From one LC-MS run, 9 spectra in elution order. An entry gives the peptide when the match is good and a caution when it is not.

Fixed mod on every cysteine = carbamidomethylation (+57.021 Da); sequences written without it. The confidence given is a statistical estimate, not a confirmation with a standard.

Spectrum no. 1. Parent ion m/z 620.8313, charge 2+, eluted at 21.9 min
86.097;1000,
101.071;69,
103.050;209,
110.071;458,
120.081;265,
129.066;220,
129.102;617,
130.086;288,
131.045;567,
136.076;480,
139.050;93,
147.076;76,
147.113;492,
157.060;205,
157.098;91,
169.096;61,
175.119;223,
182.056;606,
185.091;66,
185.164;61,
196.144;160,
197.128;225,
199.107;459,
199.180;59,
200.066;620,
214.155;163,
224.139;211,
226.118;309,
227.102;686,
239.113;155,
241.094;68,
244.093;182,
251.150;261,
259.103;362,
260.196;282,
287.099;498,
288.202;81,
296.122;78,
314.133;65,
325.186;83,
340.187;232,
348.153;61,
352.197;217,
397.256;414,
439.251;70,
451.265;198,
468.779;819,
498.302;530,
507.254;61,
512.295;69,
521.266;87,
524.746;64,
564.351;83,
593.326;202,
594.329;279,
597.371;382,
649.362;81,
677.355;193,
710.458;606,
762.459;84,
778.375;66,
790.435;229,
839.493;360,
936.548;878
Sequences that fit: {"(carb)-SSSPELVTHLK": "99%"}
Theoretical neutral mass: 1239.6459 Da
Protein match: Rho GTPase-activating protein 1 (ARHGAP1, Q07960)
Location: 49-59
Neutral mass: 1239.648 Da
Peak assignments: 86.097: L/I immonium, 936.548: y8, 468.779: y8²⁺, 227.102: int. PE, 200.066: b2-H2O, 129.102: y1-H2O, 710.458: y6, 131.045: b1, 498.302: y4, 287.099: b3-H2O, 147.113: y1, 199.107: int. PE-CO, 110.071: H immonium, 397.256: y3, 597.371: y5, 839.493: y7, 130.086: y1-NH3, 260.196: y2, 251.150: int. HL, 340.187: int. PEL, 352.197: int. THL, 103.050: a1, 451.265: int. LVTH, 239.113: int. TH, 157.098: int. SP-CO, 296.122: int. SPE-H2O, 439.251: int. PELV, 512.295: y9²⁺, 185.091: int. SP, 314.133: int. SPE

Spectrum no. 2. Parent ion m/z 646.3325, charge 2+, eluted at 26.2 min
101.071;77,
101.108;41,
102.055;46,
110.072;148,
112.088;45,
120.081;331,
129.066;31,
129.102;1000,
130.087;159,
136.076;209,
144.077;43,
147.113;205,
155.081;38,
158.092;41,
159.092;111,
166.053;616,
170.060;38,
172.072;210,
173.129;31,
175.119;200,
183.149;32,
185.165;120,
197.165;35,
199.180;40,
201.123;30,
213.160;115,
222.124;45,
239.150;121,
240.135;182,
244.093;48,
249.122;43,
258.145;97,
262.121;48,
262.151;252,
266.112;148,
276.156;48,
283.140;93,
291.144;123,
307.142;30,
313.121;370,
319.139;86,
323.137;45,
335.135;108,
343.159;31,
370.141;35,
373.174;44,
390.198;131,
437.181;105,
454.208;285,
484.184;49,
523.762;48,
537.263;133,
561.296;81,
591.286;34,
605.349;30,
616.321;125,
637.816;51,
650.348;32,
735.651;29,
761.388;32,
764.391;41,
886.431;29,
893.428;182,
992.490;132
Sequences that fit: {"(carb)-QKVENLFNEK": "90%"}
Theoretical neutral mass: 1290.6568 Da
Protein match: General transcription factor II-I (GTF2I, P78347)
Location: 735-744
Neutral mass: 1290.650 Da
Peak assignments: 129.102: y1-H2O, 120.081: F immonium, 172.072: b1, 147.113: y1, 893.428: y7, 130.087: y1-NH3, 537.263: y4, 992.490: y8, 390.198: y3, 258.145: y2-H2O, 283.140: b2-NH3, 101.071: Q immonium, 637.816: prec-NH3²⁺, 276.156: y2, 102.055: E immonium, 373.174: y3-NH3, 144.077: a1, 101.108: K immonium, 764.391: y6, 650.348: y5, 343.159: int. VEN

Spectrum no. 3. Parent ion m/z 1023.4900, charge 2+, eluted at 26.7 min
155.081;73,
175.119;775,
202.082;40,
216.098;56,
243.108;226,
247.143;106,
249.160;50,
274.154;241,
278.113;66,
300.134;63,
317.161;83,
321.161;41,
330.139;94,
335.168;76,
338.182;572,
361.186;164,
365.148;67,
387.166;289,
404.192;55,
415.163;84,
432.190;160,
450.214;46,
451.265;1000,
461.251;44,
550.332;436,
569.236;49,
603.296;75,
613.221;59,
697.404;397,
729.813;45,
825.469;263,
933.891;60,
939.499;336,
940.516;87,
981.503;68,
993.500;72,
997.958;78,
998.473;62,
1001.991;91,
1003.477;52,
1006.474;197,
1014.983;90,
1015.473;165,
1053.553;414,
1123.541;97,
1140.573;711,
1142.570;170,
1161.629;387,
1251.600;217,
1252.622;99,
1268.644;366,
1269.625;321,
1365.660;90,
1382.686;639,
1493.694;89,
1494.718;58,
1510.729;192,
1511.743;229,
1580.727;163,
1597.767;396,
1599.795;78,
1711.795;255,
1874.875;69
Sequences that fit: {"(carb)-KYNSQNQSNNQFVLYR": "99%"}
Theoretical neutral mass: 2044.9715 Da
Protein match: Kininogen-1 (KNG1, P01042)
Location: 43-58
Neutral mass: 2044.965 Da
Peak assignments: 451.265: y3, 175.119: y1, 1140.573: y9, 1382.686: y11, 338.182: y2, 550.332: y4, 1053.553: y8, 697.404: y5, 1597.767: y13, 1268.644: y10, 939.499: y7, 825.469: y6, 1711.795: y14, 1511.743: y12+i, 243.108: int. QN, 1251.600: y10-NH3, 1510.729: y12, 1580.727: y13-NH3, 432.190: b3-NH3, 247.143: int. FV, 1123.541: y9-NH3, 330.139: int. NSQ, 1365.660: y11-NH3, 1014.983: prec-NH3²⁺, 1493.694: y12-NH3, 317.161: b2-H2O, 335.168: b2, 1874.875: y15, 365.148: int. YNS, 278.113: int. YN, 216.098: int. SQ, 321.161: y2-NH3, 202.082: int. NS

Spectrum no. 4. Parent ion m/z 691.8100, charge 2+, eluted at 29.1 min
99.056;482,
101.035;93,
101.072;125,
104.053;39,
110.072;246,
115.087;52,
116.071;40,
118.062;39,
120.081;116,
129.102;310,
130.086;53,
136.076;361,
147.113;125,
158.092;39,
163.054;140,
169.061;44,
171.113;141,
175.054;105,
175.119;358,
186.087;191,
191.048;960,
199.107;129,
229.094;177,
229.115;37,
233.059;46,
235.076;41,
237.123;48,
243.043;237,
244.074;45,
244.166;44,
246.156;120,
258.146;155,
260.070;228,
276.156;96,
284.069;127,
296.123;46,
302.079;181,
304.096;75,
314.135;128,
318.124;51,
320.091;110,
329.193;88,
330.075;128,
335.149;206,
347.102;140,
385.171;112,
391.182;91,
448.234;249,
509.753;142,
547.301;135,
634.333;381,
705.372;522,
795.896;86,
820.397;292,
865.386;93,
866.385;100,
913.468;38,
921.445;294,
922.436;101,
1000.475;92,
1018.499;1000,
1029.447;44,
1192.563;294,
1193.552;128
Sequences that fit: {"(carb)-M(ox)SSPTDASVICR": "90%"}
Theoretical neutral mass: 1381.5966 Da
Protein match: Sushi domain-containing protein 2 (SUSD2, Q9UGT4)
Location: 85-96
Neutral mass: 1381.605 Da
Peak assignments: 1018.499: y9, 191.048: b1, 705.372: y6, 634.333: y5, 175.119: y1, 921.445: y8, 1192.563: y11, 820.397: y7, 448.234: y3, 260.070: b2-H2O, 335.149: y2, 258.146: int. ASV, 509.753: y9²⁺, 171.113: int. PT-CO, 163.054: a1, 347.102: b3-H2O, 547.301: y4, 199.107: int. PT, 314.135: int. PTD, 385.171: int. PTDA, 318.124: y2-NH3, 296.123: int. PTD-H2O, 104.053: M immonium, 158.092: y1-NH3

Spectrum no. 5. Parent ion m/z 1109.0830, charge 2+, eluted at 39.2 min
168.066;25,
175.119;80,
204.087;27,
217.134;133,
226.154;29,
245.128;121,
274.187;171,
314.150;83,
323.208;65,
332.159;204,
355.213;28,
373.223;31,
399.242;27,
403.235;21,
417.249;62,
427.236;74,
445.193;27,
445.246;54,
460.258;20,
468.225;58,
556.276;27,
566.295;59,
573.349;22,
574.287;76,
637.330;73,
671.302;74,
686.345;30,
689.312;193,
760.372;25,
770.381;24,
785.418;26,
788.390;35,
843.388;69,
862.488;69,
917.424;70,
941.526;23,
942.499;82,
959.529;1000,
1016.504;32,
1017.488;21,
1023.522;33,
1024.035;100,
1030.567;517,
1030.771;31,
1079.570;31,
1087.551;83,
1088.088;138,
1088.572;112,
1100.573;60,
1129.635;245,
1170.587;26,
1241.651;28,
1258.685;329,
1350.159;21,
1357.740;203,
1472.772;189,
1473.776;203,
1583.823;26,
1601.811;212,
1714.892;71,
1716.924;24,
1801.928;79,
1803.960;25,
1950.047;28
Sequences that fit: {"(carb)-KPFSIEDVEVAPPKAYEVR": "99%"}
Theoretical neutral mass: 2216.1477 Da
Protein match: All-trans-retinol dehydrogenase [NAD(+)] ADH1B (ADH1B, P00325)
Location: 20-38
Neutral mass: 2216.151 Da
Peak assignments: 959.529: y8, 1030.567: y9, 1258.685: y11, 1129.635: y10, 1601.811: y14, 332.159: int. PFS, 1357.740: y12, 1473.776: y13+i, 689.312: int. PFSIED, 1472.772: y13, 274.187: y2, 217.134: int. PF-CO, 245.128: int. PF, 314.150: int. PFS-H2O, 942.499: y8-NH3, 175.119: y1, 1801.928: y16, 574.287: int. PFSIE, 637.330: y5, 1714.892: y15, 862.488: y7, 843.388: b7-NH3, 323.208: int. PPK, 1100.573: prec-NH3²⁺, 566.295: y4, 445.246: int. PFSI, 1023.522: y18²⁺, 686.345: int. PPKAYE, 226.154: int. PK, 1241.651: y11-NH3, 445.193: int. SIED, 1583.823: y14-H2O, 941.526: y8-H2O, 403.235: y3, 460.258: int. PKAY

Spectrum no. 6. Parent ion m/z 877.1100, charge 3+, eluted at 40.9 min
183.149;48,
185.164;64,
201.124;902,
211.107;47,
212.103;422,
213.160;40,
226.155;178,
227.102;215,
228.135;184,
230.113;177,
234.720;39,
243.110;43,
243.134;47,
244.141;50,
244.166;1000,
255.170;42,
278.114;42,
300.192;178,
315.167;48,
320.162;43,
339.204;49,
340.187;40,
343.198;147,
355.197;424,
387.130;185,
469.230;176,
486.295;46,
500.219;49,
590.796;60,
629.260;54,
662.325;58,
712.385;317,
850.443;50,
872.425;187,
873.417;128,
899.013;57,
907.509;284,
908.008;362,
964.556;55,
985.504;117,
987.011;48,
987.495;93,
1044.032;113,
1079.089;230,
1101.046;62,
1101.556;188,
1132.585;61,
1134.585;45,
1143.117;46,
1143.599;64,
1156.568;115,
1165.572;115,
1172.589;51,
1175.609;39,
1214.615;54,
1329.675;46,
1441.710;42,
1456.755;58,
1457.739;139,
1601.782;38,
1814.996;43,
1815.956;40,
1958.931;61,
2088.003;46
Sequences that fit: {"SLVQNNCLSRPNIFLCPEIEPK as its M+1 isotope": "30%", "SLVQ(deam)NNCLSRPNIFLCPEIEPK": "25%", "SLVQN(deam)NCLSRPNIFLCPEIEPK": "25%"}
Protein match: SWI/SNF complex subunit SMARCC2 (SMARCC2, Q8TAQ2)
Location: 130-151
Neutral mass: 2628.308 Da (M+1 peak)
Peak assignments (top candidate): 244.166: y2, 201.124: b2, 355.197: y3-H2O, 212.103: int. PN, 712.385: y6, 227.102: int. PE, 1101.556: y18²⁺+i, 872.425: y7, 228.135: int. VQ, 300.192: b3, 226.155: y2-H2O, 469.230: int. PEIE, 985.504: y8, 1156.568: y19-NH3²⁺, 1044.032: y17²⁺, 185.164: int. LV-CO, 1101.046: y18²⁺, 1132.585: y9, 1456.755: y12, 1214.615: y20²⁺, 1172.589: b10, 850.443: y14²⁺, 244.141: int. SR, 500.219: int. LCPE, 987.011: y16²⁺, 243.134: int. EI, 486.295: y4, 243.110: int. QN, 213.160: int. LV, 340.187: int. PEI

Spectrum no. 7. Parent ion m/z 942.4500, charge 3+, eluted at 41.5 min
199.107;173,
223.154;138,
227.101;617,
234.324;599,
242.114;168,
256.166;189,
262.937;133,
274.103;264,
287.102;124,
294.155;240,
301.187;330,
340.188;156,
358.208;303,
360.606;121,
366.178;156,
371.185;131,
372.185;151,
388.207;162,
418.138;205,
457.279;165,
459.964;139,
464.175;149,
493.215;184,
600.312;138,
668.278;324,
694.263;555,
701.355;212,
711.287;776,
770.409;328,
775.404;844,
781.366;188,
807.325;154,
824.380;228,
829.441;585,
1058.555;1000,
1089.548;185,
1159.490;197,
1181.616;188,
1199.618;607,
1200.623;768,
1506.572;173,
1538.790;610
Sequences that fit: {"(carb)-HIDCAAIYGNEPEIGEALKEDVGPGK": "90%"}
Theoretical neutral mass: 2824.3338 Da
Protein match: Aldo-keto reductase family 1 member A1 (AKR1A1, P14550)
Location: 43-68
Neutral mass: 2824.328 Da
Peak assignments: 711.287: b6, 1200.623: y12+i, 1538.790: y15, 1199.618: y12, 829.441: y8, 301.187: y3, 358.208: y4, 294.155: b2, 824.380: b7, 701.355: y7, 418.138: int. DCAA, 256.166: int. AAI, 1181.616: y12-H2O, 457.279: y5, 340.188: int. PEI, 464.175: int. YGNE, 600.312: y12²⁺

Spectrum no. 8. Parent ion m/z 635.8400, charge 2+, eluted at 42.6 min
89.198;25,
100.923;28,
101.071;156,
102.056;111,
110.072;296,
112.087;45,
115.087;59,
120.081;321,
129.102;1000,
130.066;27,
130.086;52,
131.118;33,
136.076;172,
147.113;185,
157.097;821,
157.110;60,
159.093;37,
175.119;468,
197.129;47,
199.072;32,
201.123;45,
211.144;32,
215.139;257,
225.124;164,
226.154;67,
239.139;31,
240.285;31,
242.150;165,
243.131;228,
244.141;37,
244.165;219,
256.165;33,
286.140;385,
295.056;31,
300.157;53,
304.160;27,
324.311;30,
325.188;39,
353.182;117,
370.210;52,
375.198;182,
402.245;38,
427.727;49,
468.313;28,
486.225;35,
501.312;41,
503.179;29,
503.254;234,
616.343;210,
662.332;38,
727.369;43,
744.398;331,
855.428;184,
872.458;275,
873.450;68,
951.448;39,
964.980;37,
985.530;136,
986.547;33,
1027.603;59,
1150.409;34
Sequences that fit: {"(carb)-LELQQLQAER": "99%"}
Theoretical neutral mass: 1269.6677 Da
Protein match: Nestin (NES, P48681)
Location: 223-232
Neutral mass: 1269.665 Da
Peak assignments: 129.102: a1, 157.097: b1, 175.119: y1, 286.140: b2, 744.398: y6, 872.458: y7, 215.139: int. EL-CO, 503.254: y4, 243.131: int. EL, 616.343: y5, 855.428: y7-NH3, 375.198: y3, 242.150: int. LQ, 225.124: int. EL-H2O, 101.071: Q immonium, 985.530: y8, 102.056: E immonium, 157.110: y1-H2O, 300.157: y5-NH3²⁺, 370.210: int. LQQ, 427.727: y7-H2O²⁺, 112.087: R-NH3 immonium, 727.369: y6-NH3, 486.225: y4-NH3, 304.160: y2

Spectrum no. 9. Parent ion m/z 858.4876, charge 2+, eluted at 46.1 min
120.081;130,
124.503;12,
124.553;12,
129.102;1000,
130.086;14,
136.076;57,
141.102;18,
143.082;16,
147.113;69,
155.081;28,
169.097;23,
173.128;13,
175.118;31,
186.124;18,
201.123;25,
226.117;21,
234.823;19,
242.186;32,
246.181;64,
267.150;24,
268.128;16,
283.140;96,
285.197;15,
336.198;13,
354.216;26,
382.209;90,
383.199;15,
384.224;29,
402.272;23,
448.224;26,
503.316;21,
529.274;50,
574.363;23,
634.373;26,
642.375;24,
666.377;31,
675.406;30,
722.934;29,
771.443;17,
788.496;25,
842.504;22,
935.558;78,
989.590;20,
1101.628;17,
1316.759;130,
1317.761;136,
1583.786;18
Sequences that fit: {"(carb)-DIKPANVFITATGVVK": "99%"}
Theoretical neutral mass: 1714.9618 Da
Neutral mass: 1714.961 Da
Peak assignments: 129.102: y1-H2O, 1317.761: y13+i, 120.081: F immonium, 1316.759: y13, 283.140: int. PAN, 382.209: b3-H2O, 935.558: y9, 147.113: y1, 246.181: y2, 529.274: int. PANVF, 675.406: y7, 722.934: y14²⁺, 788.496: y8, 574.363: y6, 402.272: y4, 503.316: y5, 130.086: y1-NH3

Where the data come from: Taxon: Homo sapiens. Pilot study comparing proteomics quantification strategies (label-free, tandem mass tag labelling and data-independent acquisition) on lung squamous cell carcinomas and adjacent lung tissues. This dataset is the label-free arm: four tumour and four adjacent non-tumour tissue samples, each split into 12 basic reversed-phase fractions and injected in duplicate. Sample conditions: material: lung tissue; clinical group: adjacent non-tumor lung; method: label-free LC-MS/MS, Q Exactive, basic reversed-phase fractionation; fraction: bRPLC fraction 08. enzyme=trypsin. Tandem mass spectra were obtained by HCD.